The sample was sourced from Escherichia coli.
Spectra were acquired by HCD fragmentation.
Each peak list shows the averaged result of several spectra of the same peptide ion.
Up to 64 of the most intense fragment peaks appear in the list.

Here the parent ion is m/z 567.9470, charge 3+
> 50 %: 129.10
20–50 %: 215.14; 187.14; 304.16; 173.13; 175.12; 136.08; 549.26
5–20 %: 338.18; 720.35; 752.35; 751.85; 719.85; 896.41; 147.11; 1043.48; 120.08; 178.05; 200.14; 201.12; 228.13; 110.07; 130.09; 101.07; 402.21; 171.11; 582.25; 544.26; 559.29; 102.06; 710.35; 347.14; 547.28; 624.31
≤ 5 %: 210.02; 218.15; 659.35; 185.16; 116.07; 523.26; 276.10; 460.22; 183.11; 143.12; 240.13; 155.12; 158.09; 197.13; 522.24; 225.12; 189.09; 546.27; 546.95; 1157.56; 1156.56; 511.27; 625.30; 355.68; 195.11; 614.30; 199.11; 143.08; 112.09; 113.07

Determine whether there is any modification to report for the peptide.
Yes, specifically oxidation on M5.

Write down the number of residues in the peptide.
Residues: 15.

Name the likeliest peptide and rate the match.
AKGAM[+15.9949]ALFGEKYDER
Certainty: very strong, 99%

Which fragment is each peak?
175.12 = y1; 304.16 = y2; 582.25 = y4; 710.35 = y5; 355.68 = y5++; 896.41 = y7; 1043.48 = y8; 522.24 = y8++; 1156.56 = y9; 614.30 = y10++; 751.85 = y13++; 544.26 = y14+++; 200.14 = b2; 546.27 = b6; 158.09 = y1-NH3; 719.85 = y13-CH4SO++; 183.11 = b2-NH3; 240.13 = b3-NH3; 120.08 = b3-H2O++; 276.10 = internal GAM[+15.9949]; 347.14 = internal GAM[+15.9949]A; 102.06 = immonium E; 112.09 = immonium R-NH3; 136.08 = immonium Y; 720.35 = y13-CH4SO++ isotope; 752.35 = y13++ isotope; 1157.56 = y9 isotope